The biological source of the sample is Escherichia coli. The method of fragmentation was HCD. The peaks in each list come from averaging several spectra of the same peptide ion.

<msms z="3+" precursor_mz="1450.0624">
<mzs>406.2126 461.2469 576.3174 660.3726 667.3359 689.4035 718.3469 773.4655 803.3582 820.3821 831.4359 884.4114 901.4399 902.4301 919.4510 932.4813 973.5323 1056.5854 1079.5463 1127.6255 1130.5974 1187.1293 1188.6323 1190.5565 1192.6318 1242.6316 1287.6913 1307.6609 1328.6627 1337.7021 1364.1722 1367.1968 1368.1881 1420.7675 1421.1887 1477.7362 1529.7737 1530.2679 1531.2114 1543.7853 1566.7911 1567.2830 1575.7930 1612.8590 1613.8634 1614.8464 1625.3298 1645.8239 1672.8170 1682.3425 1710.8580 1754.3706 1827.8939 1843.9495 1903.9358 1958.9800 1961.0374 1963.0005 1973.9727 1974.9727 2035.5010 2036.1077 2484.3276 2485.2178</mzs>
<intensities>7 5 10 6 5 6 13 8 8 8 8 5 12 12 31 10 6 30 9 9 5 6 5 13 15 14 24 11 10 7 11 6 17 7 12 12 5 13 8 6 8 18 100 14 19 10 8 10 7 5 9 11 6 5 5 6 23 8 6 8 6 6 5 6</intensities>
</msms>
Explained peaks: 406.21 y3+ | 576.32 y5+ | 689.40 y6+ | 1056.59 y10+ | 1127.63 y11+ | 1543.79 y15+ | 1672.82 y16+ | 1973.97 y19+ | 1079.55 y21++ | 1368.19 y26++ | 1958.98 y37++ | 660.37 b6+ | 773.47 b7+ | 973.53 b9+ | 1613.86 b15+ | 1963.00 b38-H2O++ | 1614.85 b15+ isotope | 1974.97 y19+ isotope
Likeliest peptide: KFGVEVIAETN[+0.9840]VPLDPN[+0.9840]VHQ[+0.9840]AIAMVESDDVAPGNVLGIMQK - fairly confident, 85%; another sequence or form - doubtful, 15%
Mods: deamidation on N11, deamidation on N17 and deamidation on Q20
Elemental formula: C191H307N47O64S2
Calculated mass: 4347.1654 Da
Intensity explained: 25%
Bonds covered: 14 of 40
Source protein: Protein GrpE (grpE, P09372)
Position in protein: 136-176
Order not fixed by the main ion series: K1-V4, E5-V6, A8-E9, T10-D15, P16-Q20, A21-I22, A23-V25, S27-V30, P32-V35, G37-I38, M39-K41